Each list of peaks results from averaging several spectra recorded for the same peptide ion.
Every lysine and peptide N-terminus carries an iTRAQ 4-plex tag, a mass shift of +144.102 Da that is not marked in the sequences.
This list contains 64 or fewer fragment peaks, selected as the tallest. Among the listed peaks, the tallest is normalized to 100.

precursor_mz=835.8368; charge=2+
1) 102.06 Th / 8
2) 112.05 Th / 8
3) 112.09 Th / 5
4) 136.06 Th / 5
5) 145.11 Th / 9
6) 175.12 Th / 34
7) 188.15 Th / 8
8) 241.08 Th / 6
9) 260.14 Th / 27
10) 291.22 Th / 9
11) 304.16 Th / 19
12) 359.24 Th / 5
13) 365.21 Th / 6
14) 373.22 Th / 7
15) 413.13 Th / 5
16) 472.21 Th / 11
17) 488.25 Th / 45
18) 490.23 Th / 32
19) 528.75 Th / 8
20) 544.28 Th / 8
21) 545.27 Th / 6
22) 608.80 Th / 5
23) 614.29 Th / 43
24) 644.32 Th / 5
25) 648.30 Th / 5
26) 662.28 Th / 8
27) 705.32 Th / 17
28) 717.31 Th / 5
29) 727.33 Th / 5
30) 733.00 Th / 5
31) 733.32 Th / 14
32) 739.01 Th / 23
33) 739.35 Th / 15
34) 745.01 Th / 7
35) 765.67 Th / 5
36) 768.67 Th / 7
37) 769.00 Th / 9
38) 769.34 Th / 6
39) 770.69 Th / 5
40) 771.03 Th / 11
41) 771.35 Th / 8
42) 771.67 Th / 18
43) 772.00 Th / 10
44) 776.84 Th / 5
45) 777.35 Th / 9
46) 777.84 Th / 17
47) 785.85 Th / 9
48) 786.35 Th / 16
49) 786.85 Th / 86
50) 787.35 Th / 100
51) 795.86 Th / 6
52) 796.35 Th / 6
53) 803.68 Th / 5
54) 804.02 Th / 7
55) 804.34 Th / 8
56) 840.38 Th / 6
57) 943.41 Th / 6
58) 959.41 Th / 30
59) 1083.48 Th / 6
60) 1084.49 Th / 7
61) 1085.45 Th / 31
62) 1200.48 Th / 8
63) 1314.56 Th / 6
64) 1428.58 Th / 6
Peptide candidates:
- DLDGS(ph)PEAGDGEER (0.99)
Mods: phosphorylation on S5
Molecular formula: C60[13C]3H100N18[15N]O32P
Matched intensity: 60%
Backbone bonds with an ion: 10 of 13
Stretches of unproven order: P6-E7, G9-D10, G11-E12
Fragment matches: 102.06 is Imm-E, 112.09 is Imm-R-NH3, 145.11 is intact tag, 175.12 is y1, 260.14 is b1, 304.16 is y2, 373.22 is b2, 472.21 is y4-H2O, 488.25 is b3, 490.23 is y4, 545.27 is b4, 614.29 is b5-H3PO4, 662.28 is y6, 733.32 is y7, 786.85 is precursor-H3PO4++, 787.35 is precursor-H3PO4++ M+1, 840.38 is b7-H3PO4, 959.41 is y9, 1085.45 is y11-H3PO4, 1200.48 is y12-H3PO4

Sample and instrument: This sample is of Mus musculus origin. Fragmented using HCD.